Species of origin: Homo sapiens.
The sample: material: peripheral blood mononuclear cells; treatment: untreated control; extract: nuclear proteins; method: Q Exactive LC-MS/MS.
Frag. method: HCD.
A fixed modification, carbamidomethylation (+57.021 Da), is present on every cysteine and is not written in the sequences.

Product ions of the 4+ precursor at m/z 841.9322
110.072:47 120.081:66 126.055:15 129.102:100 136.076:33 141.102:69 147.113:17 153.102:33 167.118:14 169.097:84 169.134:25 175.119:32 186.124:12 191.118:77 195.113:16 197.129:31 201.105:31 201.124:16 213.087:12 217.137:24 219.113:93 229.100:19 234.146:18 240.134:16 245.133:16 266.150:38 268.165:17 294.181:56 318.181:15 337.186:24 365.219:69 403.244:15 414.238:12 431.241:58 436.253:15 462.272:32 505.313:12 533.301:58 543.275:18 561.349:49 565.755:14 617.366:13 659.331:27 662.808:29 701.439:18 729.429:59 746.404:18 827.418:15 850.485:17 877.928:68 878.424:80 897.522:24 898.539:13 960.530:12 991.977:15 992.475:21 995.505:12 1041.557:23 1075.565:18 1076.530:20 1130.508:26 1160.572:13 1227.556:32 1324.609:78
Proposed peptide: AFVPAPPVAPVPAPAPMPPVHPPPPMEDEPTSK (prob. 90%)
Modified residues: none | Molecular formula: C157H238N36O42S2 | Theoretical neutral mass: 3363.7036 Da | Mass error: -1.2 ppm | Share of listed intensity explained: 59% | Bond coverage: 10 of 32 | Measured neutral mass: 3363.700 Da | Stretches of unproven order: A1-F2, P4-A9, P10-A15, P16-M17, P18-H21, P24-T31
Fragment matches:
y1-H2O: 129.102
b2: 219.113
y16^2 13C: 878.424
y12: 1324.609
a2: 191.118
VPAP internal: 365.219
y16^2: 877.928
Imm-F: 120.081
PPVH internal: 431.241
PPV internal: 294.181
Imm-H: 110.072
PAP internal: 266.150
PAPPV internal: 462.272
y11: 1227.556
b2-H2O: 201.105
y12^2: 662.808
PMPPVH internal: 659.331
y10: 1130.508
PAPA internal: 337.186
y18^2 13C: 992.475
y2: 234.146
y5-H2O: 543.275
y1: 147.113
b9: 850.485
VPA internal: 268.165
APA internal: 240.134
y18^2: 991.977
b3: 318.181
y10^2: 565.755
y4-H2O: 414.238